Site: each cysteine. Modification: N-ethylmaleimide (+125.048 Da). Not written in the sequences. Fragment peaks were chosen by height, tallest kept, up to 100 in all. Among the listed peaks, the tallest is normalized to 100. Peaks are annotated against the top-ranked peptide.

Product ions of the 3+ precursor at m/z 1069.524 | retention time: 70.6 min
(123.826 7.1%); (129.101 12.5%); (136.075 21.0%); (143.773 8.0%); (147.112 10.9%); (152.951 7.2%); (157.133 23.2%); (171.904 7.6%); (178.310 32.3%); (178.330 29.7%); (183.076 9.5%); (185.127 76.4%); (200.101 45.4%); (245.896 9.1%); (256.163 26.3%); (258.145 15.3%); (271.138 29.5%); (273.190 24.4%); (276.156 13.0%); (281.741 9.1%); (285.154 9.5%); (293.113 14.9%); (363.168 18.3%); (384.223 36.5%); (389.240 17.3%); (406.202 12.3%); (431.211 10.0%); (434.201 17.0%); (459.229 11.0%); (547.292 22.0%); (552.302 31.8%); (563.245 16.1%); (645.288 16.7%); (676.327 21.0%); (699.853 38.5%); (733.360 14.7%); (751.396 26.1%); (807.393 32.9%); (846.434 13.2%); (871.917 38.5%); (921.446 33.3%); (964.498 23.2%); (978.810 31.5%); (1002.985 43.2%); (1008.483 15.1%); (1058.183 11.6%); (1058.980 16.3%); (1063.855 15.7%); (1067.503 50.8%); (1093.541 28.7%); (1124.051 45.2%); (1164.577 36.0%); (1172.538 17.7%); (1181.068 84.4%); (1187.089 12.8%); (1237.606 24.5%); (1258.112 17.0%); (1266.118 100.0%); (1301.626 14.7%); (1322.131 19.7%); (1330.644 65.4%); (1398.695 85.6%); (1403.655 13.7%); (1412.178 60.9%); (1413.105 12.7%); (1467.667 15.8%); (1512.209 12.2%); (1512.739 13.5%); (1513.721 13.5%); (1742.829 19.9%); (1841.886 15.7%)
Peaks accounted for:
147.112,y1+
276.156,y2+
389.240,y3+
552.302,y4+
751.396,y7+
964.498,y10+
1093.541,y11+
1164.577,y12+
1301.626,y13+
1398.695,y14+
699.853,y14++
1512.739,y15+
807.393,y16++
1742.829,y17+
871.917,y17++
1841.886,y18+
921.446,y18++
1002.985,y19++
1067.503,y20++
1124.051,y21++
1181.068,y22++
1237.606,y23++
1266.118,y24++
1330.644,y25++
1412.178,y26++
185.127,b2+
256.163,b3+
384.223,b4+
547.292,b5+
676.327,b6+
733.360,b7+
846.434,b8+
129.101,y1-H2O+
258.145,y2-H2O+
1058.980,y20-NH3++
1172.538,y22-NH3++
1322.131,y25-NH3++
1403.655,y26-NH3++
1467.667,y27-NH3++
157.133,a2+
1063.855,p-NH3+++
200.101,internal-AQ
271.138,internal-AAQ
285.154,internal-GLN
293.113,internal-YE
363.168,internal-AQY
434.201,internal-AAQY
136.075,imm. Y
Peptide call: IAAQYEGLNLEYVETNPHAEGGVGAAYIEK - tentative; IAAQYEGLNLEYVETNPHAEGGVGAAYLEK - tentative
Neutral mass: 3205.550 Da

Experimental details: The study covers Yarrowia lipolytica and Rhodotorula toruloides. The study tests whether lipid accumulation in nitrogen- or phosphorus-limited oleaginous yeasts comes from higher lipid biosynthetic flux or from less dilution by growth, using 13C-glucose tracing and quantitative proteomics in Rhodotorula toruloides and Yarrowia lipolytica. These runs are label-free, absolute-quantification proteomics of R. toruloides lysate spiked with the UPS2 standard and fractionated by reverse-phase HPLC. Conditions of this sample: strain: IFO0880; material: cells; method: label-free data-dependent acquisition, Orbitrap Fusion Lumos. Protein digestion was performed with trypsin. Fragmentation by HCD.